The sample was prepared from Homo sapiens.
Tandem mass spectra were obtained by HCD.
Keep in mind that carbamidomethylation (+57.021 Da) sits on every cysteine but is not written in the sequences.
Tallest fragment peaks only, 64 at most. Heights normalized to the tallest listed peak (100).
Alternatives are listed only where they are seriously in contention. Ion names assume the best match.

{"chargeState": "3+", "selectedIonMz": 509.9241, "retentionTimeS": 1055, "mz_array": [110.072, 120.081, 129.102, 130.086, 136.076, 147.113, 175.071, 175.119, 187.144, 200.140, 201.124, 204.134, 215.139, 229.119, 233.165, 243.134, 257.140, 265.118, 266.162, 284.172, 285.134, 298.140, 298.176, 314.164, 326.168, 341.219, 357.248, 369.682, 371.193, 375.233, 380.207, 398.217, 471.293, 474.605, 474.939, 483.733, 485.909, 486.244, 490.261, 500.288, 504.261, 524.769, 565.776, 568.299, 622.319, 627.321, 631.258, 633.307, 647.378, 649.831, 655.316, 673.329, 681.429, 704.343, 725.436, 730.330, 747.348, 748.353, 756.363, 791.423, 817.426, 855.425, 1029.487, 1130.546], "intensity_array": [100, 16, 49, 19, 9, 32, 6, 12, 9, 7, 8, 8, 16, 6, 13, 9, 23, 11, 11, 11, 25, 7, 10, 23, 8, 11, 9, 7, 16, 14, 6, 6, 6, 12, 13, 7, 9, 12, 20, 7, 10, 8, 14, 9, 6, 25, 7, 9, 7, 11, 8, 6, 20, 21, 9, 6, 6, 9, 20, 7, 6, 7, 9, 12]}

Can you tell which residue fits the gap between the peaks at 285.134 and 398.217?
Here the gap is 113.083, a match for leucine or isoleucine (L/I) with its residue mass of 113.084.

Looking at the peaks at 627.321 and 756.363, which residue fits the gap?
Between the peaks lies a gap of 129.042, matching glutamate (E), for which the residue mass is 129.043.

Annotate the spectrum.
110.072 immonium H; 120.081 immonium F; 175.071 SS internal; 175.119 y(1); 187.144 IT-CO internal; 201.124 SI internal; 215.139 IT internal; 229.119 VE internal; 257.140 a(2); 285.134 b(2); 314.164 y(5)++; 369.682 y(6)-H2O++; 375.233 y(3); 380.207 b(3)-H2O; 398.217 b(3); 490.261 y(4); 565.776 y(10)++; 622.319 y(11)++; 627.321 y(5); 655.316 b(6)-H2O; 673.329 b(6); 756.363 y(6); 855.425 y(7); 1029.487 y(9); 1130.546 y(10)

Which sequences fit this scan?
1. HFITSSVEHDSIR: 0.99

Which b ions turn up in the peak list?
b2, b3 and b6.

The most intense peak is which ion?
The peak at m/z 110.072 is the ion immonium H, which here means the immonium ion of histidine.

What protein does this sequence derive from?
Selenocysteine lyase (SCLY, Q96I15), residues 137 to 149.

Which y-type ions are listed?
y1, y3, y4, y5, y6, y7, y9, y10 and y11.